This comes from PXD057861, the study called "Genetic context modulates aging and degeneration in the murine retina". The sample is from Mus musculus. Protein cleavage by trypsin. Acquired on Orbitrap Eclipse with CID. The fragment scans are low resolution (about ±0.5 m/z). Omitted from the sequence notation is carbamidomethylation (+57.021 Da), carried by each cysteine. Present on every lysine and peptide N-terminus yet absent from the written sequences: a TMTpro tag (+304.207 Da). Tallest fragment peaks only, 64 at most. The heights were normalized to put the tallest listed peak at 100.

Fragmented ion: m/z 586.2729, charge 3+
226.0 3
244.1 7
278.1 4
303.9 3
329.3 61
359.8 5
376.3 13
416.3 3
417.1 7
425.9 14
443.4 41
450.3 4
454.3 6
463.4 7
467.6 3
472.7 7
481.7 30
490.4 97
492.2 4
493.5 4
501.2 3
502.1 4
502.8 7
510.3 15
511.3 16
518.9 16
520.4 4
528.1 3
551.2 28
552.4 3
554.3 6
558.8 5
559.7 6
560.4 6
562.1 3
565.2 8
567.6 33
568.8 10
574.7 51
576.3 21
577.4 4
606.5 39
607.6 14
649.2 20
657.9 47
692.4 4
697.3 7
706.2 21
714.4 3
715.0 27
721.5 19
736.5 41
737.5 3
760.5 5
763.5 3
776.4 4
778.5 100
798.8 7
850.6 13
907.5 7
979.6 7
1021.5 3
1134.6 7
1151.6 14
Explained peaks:
  329.3 y3+
  443.4 y4+
  606.5 y5+
  303.9 y5++
  721.5 y6+
  778.5 y7+
  907.5 y8+
  454.3 y8++
  1021.5 y9+
  511.3 y9++
  376.3 b1+
  463.4 b2+
  520.4 b3+
  736.5 b5+
  850.6 b6+
  425.9 b6++
  979.6 b7+
  490.4 b7++
  518.9 b8++
  1151.6 b9+
  657.9 b10++
  715.0 b11++
  763.5 b12++
  1134.6 b9-NH3+
  567.6 b9-H2O++
  649.2 b10-H2O++
  607.6 y5+ M+1
  737.5 b5+ M+1
Putative peptide: ASGSENEGDYNPGR
Conf.: 99%
Mods: only the fixed ones
Elemental formula: C65[13C]7H110N20[15N]2O29
Theoretical neutral mass: 1755.7985 Da
Mass error: -0.9 ppm
Intensity explained: 68%
Cleavages seen: 11 of 13